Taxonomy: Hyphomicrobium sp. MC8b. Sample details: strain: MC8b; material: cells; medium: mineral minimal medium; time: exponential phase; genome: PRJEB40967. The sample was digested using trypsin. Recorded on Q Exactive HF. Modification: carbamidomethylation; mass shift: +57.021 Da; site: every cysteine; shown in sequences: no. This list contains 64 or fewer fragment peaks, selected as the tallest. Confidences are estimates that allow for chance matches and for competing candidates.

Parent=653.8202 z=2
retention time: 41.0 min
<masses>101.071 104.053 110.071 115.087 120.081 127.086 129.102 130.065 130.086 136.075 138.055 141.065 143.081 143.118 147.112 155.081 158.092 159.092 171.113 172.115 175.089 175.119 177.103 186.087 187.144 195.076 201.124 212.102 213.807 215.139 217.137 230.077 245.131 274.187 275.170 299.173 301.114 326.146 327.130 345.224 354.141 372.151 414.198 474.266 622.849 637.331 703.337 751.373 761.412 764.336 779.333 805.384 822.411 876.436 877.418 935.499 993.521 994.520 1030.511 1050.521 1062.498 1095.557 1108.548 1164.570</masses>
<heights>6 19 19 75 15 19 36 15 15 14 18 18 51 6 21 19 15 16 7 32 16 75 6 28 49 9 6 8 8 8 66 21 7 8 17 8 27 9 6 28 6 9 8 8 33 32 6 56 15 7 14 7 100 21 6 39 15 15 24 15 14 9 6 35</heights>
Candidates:
1) AAGGDLANYEAVR (prob. 99%)
Modifications: none
Chemical formula: C55H87N17O20
Intensity explained: 50%
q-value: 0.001
Observed mass: 1305.626 Da
Assignments: a2 (115.087), immonium Y (136.075), b2 (143.081), internal-AV-CO (143.118), y1-NH3 (158.092), internal-AV (171.113), y1 (175.119), internal-AN (186.087), internal-GGD (230.077), y2 (274.187), internal-LAN (299.173), internal-AGGD (301.114), y3 (345.224), b5-H2O (354.141), b5 (372.151), internal-DLAN (414.198), y4 (474.266), y5 (637.331), y6 (751.373), y7-NH3 (805.384), y7 (822.411), y8 (935.499), y9 (1050.521), y11 (1164.570)